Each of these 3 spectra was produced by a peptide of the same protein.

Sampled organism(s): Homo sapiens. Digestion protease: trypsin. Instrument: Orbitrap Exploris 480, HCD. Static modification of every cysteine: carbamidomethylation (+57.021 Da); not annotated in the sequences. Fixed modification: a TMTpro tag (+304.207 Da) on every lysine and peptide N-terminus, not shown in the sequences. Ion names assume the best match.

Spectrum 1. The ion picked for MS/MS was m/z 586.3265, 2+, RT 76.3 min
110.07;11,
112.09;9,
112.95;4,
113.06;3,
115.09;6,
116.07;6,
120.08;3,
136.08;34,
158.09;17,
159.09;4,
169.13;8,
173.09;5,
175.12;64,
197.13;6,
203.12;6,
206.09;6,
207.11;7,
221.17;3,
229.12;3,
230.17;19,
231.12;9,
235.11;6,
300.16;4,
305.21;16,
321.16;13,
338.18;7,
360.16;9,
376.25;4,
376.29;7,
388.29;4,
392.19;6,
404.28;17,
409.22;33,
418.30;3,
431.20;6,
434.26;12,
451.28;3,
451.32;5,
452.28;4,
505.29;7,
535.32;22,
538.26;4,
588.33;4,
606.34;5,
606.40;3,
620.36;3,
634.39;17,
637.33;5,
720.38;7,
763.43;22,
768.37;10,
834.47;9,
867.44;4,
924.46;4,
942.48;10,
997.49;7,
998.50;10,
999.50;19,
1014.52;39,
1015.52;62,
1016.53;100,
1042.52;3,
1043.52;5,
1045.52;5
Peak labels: y1 +R = 175.12; y2 +Y = 338.18; y3 +A = 409.22; y4 +E = 538.26; y5 +V = 637.33; y6 +M = 768.37; b1 +V = 404.28; b2 +M = 535.32; b3 +V = 634.39; b4 +E = 763.43; b5 +A = 834.47; y1-NH3 = 158.09; y2-NH3 = 321.16; y3-NH3 = 392.19; a1 = 376.29; a3 = 606.40; VEA internal = 300.16; MVE internal = 360.16; MVEA internal = 431.20; imm R-NH3 = 112.09; imm Y = 136.08; intact tag = 305.21
ID: VMVEAYR
How sure: 0.99
Other contenders: none

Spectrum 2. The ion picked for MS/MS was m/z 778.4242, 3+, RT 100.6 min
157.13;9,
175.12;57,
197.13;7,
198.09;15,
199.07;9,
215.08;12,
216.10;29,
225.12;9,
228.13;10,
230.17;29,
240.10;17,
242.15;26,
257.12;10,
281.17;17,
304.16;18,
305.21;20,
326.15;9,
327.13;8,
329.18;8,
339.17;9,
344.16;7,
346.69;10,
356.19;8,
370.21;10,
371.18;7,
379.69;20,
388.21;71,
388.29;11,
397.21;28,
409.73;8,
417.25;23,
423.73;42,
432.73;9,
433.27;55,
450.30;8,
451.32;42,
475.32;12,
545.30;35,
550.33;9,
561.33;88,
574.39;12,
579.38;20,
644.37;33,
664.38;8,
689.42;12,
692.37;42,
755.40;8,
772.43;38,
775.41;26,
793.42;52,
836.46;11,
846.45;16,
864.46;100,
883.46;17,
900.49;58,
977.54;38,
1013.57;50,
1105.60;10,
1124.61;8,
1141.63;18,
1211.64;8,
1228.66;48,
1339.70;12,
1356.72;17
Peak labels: y1 +R = 175.12; y2 +E = 304.16; y3 +L = 417.25; y4 +Q = 545.30; y5 +V = 644.37; y6 +Q = 772.43; y7 +Q = 900.49; y8 +L = 1013.57; y9 +Q = 1141.63; y10 +S = 1228.66; y11 +Q = 1356.72; b1 +Q = 433.27; b2 +Q = 561.33; b3 +M = 692.37; b4 +T = 793.42; b5 +A = 864.46; b6 +L = 977.54; b7 +Q = 1105.60; y6-NH3 = 755.40; y7-NH3 = 883.46; y9-NH3 = 1124.61; y10-NH3 = 1211.64; y11-NH3 = 1339.70; b4-H2O = 775.41; b5-H2O = 846.45; a3 = 664.38; a5 = 836.46; QS-H2O internal = 198.09; QS internal = 216.10; QV internal = 228.13; LQ internal = 242.15; QQ internal = 257.12; QSQ-H2O internal = 326.15; LQS internal = 329.18; QSQ internal = 344.16; QQV internal = 356.19; QLQ internal = 370.21; intact tag = 305.21
ID: QQMTALQSQLQQVQLER
How sure: 0.99
Other contenders: none

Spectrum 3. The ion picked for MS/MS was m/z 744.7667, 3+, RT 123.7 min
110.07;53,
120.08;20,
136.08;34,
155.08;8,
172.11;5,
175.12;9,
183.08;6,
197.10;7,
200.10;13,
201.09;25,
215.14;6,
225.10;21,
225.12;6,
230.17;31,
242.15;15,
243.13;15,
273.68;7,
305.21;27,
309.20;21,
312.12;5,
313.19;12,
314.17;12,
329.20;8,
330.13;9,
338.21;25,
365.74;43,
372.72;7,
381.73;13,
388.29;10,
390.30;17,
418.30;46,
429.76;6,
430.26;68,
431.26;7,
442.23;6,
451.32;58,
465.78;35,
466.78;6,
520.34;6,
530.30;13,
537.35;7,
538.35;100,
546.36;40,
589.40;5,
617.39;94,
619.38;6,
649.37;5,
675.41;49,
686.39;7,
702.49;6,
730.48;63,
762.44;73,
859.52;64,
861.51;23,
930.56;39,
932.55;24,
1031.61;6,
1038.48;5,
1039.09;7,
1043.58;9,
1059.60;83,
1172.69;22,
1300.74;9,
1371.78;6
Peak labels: y1 +K = 451.32; y2 +S = 538.35; y3 +H = 675.41; y3^2+ = 338.21; y4 +S = 762.44; y4^2+ = 381.73; y5 +V = 861.51; y5^2+ = 431.26; y6 +A = 932.55; y6^2+ = 466.78; b1 +I = 418.30; b2 +Q = 546.36; b3 +A = 617.39; b4 +L = 730.48; b5 +E = 859.52; b6 +A = 930.56; b7 +E = 1059.60; b8 +L = 1172.69; b9 +Q = 1300.74; b10 +A = 1371.78; y2-H2O = 520.34; y3-H2O^2+ = 329.20; y4-H2O^2+ = 372.72; y7-NH3 = 1043.58; a1 = 390.30; a3 = 589.40; a4 = 702.49; a7 = 1031.61; QA-CO internal = 172.11; EA-H2O internal = 183.08; SH-CO internal = 197.10; QA internal = 200.10; EA internal = 201.09; LE-CO internal = 215.14; SH internal = 225.10; LE-H2O internal = 225.12; LQ internal = 242.15; LE internal = 243.13; EAE-H2O internal = 312.12; QAL internal = 313.19; ALE internal = 314.17; EAE internal = 330.13; QALE internal = 442.23; imm H = 110.07; intact tag = 305.21
ID: IQALEAELQAVSHSK
How sure: 0.99
Other contenders: none

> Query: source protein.
Golgin subfamily A member 3 (GOLGA3, Q08378).

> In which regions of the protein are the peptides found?
QQMTALQSQLQQVQLER (538-554), VMVEAYR (850-856), IQALEAELQAVSHSK (1044-1058).

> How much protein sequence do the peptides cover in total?
39 out of 1498 residues (3%).